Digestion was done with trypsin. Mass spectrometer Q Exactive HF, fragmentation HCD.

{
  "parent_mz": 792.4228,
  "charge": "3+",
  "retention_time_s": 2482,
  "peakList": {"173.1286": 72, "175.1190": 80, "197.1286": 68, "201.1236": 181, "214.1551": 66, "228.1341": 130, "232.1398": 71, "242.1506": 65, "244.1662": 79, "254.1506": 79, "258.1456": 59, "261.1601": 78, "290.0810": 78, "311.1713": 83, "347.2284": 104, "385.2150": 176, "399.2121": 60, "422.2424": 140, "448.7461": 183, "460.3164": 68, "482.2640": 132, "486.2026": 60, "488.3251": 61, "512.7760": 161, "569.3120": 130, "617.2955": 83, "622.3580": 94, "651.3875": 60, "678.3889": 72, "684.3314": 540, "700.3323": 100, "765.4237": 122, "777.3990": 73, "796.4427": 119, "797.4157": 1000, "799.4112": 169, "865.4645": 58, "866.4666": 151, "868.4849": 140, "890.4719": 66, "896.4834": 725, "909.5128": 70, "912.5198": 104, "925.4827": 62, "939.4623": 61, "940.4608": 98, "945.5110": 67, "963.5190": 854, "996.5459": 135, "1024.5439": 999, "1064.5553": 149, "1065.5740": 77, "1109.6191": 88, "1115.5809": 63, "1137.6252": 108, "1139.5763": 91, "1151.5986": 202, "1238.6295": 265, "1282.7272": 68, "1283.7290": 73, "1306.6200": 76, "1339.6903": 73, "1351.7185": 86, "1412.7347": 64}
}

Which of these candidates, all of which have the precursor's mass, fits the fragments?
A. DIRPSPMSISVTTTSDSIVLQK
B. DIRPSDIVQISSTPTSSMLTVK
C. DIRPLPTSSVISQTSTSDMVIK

B
b and y ions matched to peaks: 4 for A, 21 for B and 2 for C.

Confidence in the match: high
Fragment assignments:
347.23,y3
460.32,y4
678.39,y6
765.42,y7
866.47,y8
963.52,y9
1064.56,y10
1151.60,y11
1238.63,y12
1351.72,y13
385.22,b3
569.31,b5
684.33,b6
797.42,b7
399.21,b7 2+
896.48,b8
448.75,b8 2+
1024.54,b9
512.78,b9 2+
1137.63,b10
1412.73,b13
945.51,y9-H2O
201.12,a2
868.48,a8
996.55,a9
214.16,int QI-CO
228.13,int VQ
242.15,int QI
617.30,int PTSSML